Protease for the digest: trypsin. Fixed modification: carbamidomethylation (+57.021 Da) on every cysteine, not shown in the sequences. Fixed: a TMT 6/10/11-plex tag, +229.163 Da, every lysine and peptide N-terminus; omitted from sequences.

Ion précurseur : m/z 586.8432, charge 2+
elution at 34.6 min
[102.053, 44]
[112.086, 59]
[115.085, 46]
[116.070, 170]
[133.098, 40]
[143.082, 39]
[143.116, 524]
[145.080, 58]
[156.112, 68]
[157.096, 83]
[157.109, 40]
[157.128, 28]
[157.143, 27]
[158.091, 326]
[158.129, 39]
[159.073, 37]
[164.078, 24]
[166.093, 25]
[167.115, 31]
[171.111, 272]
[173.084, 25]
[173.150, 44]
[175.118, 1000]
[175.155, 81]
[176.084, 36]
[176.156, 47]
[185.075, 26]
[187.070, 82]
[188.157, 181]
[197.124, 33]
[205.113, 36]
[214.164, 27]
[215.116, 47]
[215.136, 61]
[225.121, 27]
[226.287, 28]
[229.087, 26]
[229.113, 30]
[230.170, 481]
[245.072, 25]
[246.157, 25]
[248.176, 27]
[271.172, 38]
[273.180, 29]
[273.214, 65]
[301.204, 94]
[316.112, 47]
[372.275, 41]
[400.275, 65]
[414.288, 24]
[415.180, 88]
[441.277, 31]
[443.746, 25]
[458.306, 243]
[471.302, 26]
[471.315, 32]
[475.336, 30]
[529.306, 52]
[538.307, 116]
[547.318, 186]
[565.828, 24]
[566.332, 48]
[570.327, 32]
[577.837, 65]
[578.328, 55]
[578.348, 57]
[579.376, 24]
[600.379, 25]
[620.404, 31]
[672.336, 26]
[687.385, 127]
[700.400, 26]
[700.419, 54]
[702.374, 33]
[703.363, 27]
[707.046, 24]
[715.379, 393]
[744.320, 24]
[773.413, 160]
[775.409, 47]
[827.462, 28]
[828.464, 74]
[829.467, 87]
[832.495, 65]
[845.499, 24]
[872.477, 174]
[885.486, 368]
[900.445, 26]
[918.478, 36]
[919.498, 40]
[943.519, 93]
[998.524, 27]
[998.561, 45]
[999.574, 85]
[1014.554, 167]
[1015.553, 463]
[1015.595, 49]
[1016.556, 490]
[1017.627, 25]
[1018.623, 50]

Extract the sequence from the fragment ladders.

Precursor (2+) at m/z 586.8432: neutral mass 1171.672 Da.

y series, C-terminal residue first, counted from water plus a proton (19.018):
y1 175.118: +156.100 = R
y? 458.306: +283.188 = a gap of unknown composition
y? 702.374: +244.068 = a gap (could be D + E, in either order)
y? 773.413: +71.039 = A
y? 872.477: +99.064 = V
What is left from the last y ion to MH+: 300.20 = A with the terminal +229.16

b series from the N-terminal end, starting value H+ (1.007):
b1 301.204: +300.197 = A with the terminal +229.16
b2 400.275: +99.071 = V
b3 471.315: +71.040 = A
b5 715.379: +244.064 = a gap (could be D + E, in either order)
b6 828.464: +113.085 = L/I
b7 885.486: +57.022 = G
b8 998.561: +113.075 = L/I
Difference between MH+ less water and the last b ion: 156.11 = R

So far the sequence reads AVA[gap 244.064]LGLR, with masses in place of the unread parts. L = Leu or Ile.

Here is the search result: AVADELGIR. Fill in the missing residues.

244.064 = DE (calculated 244.070)
The peptide's calculated mass is 1171.676 Da.

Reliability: 0.99
What each peak is: 175.12 (y1); 230.17 (tag ion); 715.38 (b5); 885.49 (b7); 158.09 (y1-NH3); 458.31 (y4); 872.48 (y8); 773.41 (y7); 687.39 (a5); 301.20 (b1); 415.18 (int. VADE); 828.46 (b6); 577.84 (prec-H2O²⁺); 273.21 (a1); 400.28 (b2); 112.09 (imm(R-NH3)); 578.33 (prec-NH3²⁺); 316.11 (int. ADE); 998.56 (b8); 102.05 (imm(E)); 372.28 (a2); 157.11 (y1-H2O); 271.17 (y2-NH3); 702.37 (y6); 570.33 (y5-NH3); 471.32 (b3); 441.28 (y4-NH3)